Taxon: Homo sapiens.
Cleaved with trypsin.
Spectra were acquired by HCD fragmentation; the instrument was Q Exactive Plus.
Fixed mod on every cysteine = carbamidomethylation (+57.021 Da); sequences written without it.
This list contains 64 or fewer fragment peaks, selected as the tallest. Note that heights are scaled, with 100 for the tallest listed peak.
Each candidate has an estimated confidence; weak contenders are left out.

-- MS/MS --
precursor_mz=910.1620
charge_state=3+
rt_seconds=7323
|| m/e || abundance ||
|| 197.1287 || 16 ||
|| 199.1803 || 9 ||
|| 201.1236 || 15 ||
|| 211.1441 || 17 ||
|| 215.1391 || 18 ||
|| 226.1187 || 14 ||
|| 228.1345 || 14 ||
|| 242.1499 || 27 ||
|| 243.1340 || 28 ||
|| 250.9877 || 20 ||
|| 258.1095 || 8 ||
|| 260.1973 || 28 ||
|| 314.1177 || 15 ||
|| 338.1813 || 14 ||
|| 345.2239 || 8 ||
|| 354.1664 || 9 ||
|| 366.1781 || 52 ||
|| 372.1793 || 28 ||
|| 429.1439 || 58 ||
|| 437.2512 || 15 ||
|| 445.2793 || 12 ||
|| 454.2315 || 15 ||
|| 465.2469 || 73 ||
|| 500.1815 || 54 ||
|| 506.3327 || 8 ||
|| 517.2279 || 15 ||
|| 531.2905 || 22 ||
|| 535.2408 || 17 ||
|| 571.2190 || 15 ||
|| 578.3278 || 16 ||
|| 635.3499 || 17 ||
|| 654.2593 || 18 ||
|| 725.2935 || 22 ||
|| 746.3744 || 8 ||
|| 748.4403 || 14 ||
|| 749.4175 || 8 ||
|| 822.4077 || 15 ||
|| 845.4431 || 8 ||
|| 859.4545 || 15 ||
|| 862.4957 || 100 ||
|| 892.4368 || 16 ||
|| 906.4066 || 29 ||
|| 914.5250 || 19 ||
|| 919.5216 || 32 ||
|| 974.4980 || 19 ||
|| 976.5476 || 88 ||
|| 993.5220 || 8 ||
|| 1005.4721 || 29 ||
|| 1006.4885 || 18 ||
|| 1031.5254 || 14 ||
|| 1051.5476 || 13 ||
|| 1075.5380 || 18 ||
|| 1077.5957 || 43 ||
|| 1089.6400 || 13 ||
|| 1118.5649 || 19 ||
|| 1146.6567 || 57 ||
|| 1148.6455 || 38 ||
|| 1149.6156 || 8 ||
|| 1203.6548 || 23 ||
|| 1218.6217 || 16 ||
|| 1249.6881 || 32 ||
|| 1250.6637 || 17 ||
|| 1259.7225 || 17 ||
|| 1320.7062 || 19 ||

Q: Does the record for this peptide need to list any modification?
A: No, nothing to report.

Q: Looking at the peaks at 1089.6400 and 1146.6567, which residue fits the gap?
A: The peaks are 57.0167 apart, matching glycine (G) with residue mass 57.0215.

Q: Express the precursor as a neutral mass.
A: Subtract 1.00728 from the m/z and multiply the result by 3: 2727.464 Da.

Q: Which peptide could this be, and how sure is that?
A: ELEYLEEVPPGNVLGIGGLQDFVLK
Match confidence: 99%

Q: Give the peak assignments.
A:
ion	m/z
a2	215.1391
internal GIG	228.1345
b2	243.1340
y2	260.1973
b3-H2O	354.1664
internal PPGN	366.1781
b3	372.1793
internal PPGNV	465.2469
y4	506.3327
b4-H2O	517.2279
b4	535.2408
internal PPGNVL	578.3278
y6	749.4175
y7	862.4957
b7	906.4066
y8	919.5216
y9	976.5476
b8	1005.4721
y10	1089.6400
y11	1146.6567
y12	1259.7225

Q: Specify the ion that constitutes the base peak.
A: It is y7 at m/z 862.4957: the last 7 residues (LQDFVLK), charge 1+.

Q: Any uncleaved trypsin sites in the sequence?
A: None were missed.